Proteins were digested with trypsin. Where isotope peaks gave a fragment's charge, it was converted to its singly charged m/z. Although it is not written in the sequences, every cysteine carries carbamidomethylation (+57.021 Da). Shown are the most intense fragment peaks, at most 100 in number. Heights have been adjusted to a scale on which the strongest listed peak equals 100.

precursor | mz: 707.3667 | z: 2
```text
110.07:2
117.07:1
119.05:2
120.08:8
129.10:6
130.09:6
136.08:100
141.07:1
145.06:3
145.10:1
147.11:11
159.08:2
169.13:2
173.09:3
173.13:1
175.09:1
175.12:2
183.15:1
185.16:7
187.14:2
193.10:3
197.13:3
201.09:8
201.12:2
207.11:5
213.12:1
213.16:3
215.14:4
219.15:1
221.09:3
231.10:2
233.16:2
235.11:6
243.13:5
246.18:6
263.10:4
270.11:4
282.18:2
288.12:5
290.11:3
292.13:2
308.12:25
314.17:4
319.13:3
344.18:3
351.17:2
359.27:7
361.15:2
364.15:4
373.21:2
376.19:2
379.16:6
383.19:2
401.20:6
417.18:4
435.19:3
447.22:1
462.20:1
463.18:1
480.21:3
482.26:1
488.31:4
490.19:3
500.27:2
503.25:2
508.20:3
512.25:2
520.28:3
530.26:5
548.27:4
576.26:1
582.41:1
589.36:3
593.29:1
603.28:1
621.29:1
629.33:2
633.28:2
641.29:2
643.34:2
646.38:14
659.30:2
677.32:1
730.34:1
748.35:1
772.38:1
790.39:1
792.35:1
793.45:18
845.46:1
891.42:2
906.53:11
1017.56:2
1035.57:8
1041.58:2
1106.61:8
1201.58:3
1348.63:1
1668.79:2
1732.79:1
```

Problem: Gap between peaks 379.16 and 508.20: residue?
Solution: The distance between the peaks is 129.04, which fits the residue mass of glutamate (E), 129.04.

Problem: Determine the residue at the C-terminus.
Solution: Lysine, written K.

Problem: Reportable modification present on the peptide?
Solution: None to report.

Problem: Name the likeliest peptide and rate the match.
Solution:
- SGYAELFGTELVK [very high, 99%]

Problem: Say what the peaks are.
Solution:
- 147.11: y1
- 246.18: y2
- 359.27: y3
- 488.31: y4
- 589.36: y5
- 646.38: y6
- 793.45: y7
- 906.53: y8
- 1035.57: y9
- 1106.61: y10
- 145.06: b2
- 308.12: b3
- 379.16: b4
- 508.20: b5
- 621.29: b6
- 129.10: y1-18
- 130.09: y1-17
- 1017.56: y9-18
- 290.11: b3-18
- 361.15: b4-18
- 490.19: b5-18
- 603.28: b6-18
- 117.07: a2
- 351.17: a4
- 480.21: a5
- 593.29: a6
- 141.07: GT-18 internal
- 159.08: GT internal
- 173.09: AE-28 internal
- 185.16: LV-28 internal
- 193.10: GY-28 internal
- 201.09: AE internal
- 207.11: YA-28 internal
- 213.16: LV internal
- 215.14: EL-28 internal
- 221.09: GY internal
- 231.10: TE internal
- 235.11: YA internal
- 243.13: EL internal
- 292.13: GYA internal
- 314.17: AEL internal
- 344.18: TEL internal
- 364.15: YAE internal
- 401.20: GTEL internal
- 435.19: FGTE internal
- 447.22: ELFG internal
- 120.08: F immonium
- 136.08: Y immonium

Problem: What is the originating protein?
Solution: Protein CLP1 homolog (LOC118275406, A0A2H1V530, Spodoptera frugiperda), residues 34 to 46 (not unique: other genes encoding it, 1).

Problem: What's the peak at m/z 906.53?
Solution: The signal at m/z 906.53 corresponds to y8, namely the last 8 residues (LFGTELVK), charge 1+.

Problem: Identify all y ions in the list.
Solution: y1, y2, y3, y4, y5, y6, y7, y8, y9 and y10.